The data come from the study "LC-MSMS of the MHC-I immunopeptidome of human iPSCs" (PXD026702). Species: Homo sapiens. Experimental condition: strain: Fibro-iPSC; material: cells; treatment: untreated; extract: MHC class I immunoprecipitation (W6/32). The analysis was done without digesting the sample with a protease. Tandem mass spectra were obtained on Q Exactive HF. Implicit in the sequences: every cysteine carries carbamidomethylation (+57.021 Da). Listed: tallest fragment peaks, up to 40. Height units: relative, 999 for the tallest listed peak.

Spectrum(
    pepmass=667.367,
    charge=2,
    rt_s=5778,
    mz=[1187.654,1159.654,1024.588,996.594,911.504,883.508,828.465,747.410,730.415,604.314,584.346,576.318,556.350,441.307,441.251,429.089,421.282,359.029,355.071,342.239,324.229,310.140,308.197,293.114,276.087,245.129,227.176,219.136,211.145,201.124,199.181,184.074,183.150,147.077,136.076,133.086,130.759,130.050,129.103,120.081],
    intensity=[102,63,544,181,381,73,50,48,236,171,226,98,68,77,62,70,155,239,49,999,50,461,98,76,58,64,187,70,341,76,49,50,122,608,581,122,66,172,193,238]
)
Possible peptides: {"YPFPVPPLLYQ": "90%"}
PTMs: none | Molecular formula: C69H96N12O15 | Calculated mass: 1332.7118 Da | Intensity explained: 70% | Protein: Double-stranded RNA-binding protein Staufen homolog 1 (STAU1, O95793) | Protein positions: 118-128 | Protein's organism: Homo sapiens | Precursor neutral mass: 1332.719 Da | Order not shown by the fragments: Y1-V5, P6-L8
Fragment assignments:
| m/z | ion |
|---|---|
| 147.077 | y1 |
| 310.140 | y2 |
| 730.415 | y6 |
| 604.314 | b5 |
| 911.504 | b8 |
| 1024.588 | b9 |
| 1187.654 | b10 |
| 130.050 | y1-NH3 |
| 293.114 | y2-NH3 |
| 576.318 | a5 |
| 883.508 | a8 |
| 996.594 | a9 |
| 1159.654 | a10 |
| 183.150 | internal PL-CO |
| 199.181 | internal LL-CO |
| 211.145 | internal PL |
| 227.176 | internal LL |
| 245.129 | internal PF |
| 308.197 | internal PPL |
| 324.229 | internal PLL |
| 421.282 | internal PPLL |
| 441.251 | internal PFPV |
| 584.346 | internal PPLLY |
| 120.081 | imm. F |
| 136.076 | imm. Y |